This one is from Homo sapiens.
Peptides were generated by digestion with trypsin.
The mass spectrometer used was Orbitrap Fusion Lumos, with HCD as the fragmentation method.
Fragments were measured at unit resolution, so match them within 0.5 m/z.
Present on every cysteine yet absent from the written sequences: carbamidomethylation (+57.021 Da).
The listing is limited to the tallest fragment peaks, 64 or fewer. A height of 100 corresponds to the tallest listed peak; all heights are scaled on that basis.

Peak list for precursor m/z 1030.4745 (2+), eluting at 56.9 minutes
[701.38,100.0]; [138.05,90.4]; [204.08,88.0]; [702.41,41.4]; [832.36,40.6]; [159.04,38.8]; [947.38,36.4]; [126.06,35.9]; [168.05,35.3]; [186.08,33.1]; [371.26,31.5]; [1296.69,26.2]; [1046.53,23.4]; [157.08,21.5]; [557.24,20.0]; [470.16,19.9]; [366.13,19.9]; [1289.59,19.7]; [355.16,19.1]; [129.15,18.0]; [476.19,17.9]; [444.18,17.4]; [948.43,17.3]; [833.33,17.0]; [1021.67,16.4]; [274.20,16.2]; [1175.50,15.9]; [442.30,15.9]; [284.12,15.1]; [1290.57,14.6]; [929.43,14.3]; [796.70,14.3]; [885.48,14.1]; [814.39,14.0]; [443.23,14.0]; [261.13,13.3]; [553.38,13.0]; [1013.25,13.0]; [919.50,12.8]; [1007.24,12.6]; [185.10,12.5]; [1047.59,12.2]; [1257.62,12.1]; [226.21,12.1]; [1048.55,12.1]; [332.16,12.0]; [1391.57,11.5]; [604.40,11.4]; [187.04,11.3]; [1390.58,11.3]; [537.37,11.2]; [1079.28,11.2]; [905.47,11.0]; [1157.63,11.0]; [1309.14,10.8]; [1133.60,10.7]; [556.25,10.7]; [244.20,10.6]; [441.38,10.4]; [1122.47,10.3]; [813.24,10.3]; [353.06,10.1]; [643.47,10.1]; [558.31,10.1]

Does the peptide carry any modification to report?
The answer is no.

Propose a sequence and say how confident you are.
SPWADLTNEVDMPGAGSAGGK
Certainty: confident
Not ruled out: n/a

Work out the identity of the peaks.
y9 (701.38) | y2 (204.08) | y9 13C (702.41) | y10 (832.36) | W immonium (159.04) | y11 (947.38) | y2-H2O (186.08) | b3 (371.26) | y12 (1046.53) | a2 (157.08) | b5 (557.24) | y14 (1289.59) | y1-H2O (129.15) | y6 (476.19) | y11 13C (948.43) | y10 13C (833.33) | prec-H2O(2+) (1021.67) | y13 (1175.50) | b4 (442.30) | y14 13C (1290.57) | y11-H2O or y19-H2O(2+) (929.43) | b8 (885.48) | y10-H2O (814.39) | y3 (261.13) | b2 (185.10) | y12 13C (1047.59) | y4 (332.16) | y15 13C (1391.57) | y8 (604.40) | y15 (1390.58) | y3-NH3 (244.20)

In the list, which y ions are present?
y2, y3, y4, y6, y8, y9, y10, y11, y12, y13, y14 and y15.